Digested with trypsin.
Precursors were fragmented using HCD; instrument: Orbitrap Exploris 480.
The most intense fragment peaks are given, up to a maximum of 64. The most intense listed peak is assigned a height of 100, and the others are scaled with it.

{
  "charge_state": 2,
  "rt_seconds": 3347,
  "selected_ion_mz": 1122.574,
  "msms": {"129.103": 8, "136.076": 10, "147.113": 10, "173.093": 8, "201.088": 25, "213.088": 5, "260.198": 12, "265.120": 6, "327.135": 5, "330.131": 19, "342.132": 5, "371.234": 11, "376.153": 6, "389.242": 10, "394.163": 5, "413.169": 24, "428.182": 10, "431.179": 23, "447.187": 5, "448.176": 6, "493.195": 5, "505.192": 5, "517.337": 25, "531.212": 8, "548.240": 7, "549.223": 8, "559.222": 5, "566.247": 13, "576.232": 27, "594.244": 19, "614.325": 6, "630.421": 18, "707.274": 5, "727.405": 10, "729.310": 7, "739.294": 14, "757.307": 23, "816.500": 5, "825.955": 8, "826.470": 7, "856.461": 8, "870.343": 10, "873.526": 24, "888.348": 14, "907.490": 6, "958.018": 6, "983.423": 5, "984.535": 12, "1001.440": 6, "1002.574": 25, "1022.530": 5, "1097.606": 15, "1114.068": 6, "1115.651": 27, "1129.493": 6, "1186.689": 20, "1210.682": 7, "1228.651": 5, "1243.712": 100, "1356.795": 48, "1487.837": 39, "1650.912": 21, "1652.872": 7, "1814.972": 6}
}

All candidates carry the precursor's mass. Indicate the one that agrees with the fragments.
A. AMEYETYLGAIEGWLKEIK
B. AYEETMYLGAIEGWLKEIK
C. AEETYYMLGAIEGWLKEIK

Choose C, AEETYYMLGAIEGWLKEIK. Number of matched b and y ions: 15 for A, 19 for B and 26 for C.

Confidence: 99%
Peak identities: y1-H2O (129.103), imm. Y (136.076), y1 (147.113), a2 (173.093), b2 (201.088), y2 (260.198), int(TY) (265.120), int(YY) (327.135), b3 (330.131), y3-H2O (371.234), int(ETY-H2O) (376.153), y3 (389.242), int(ETY) (394.163), b4-H2O (413.169), int(TYY) (428.182), b4 (431.179), y4 (517.337), int(TYYM) (559.222), a5 (566.247), b5-H2O (576.232), b5 (594.244), y5 (630.421), a6 (729.310), b6-H2O (739.294), b6 (757.307), y6 (816.500), y14^2 (825.955), b7-H2O (870.343), y7 (873.526), b7 (888.348), y15^2 (907.490), y16^2 (958.018), b8-H2O (983.423), b8 (1001.440), y8 (1002.574), y17^2 (1022.530), prec-NH3^2 (1114.068), y9 (1115.651), b10 (1129.493), y10 (1186.689), y11 (1243.712), y12 (1356.795), y13 (1487.837), y14 (1650.912)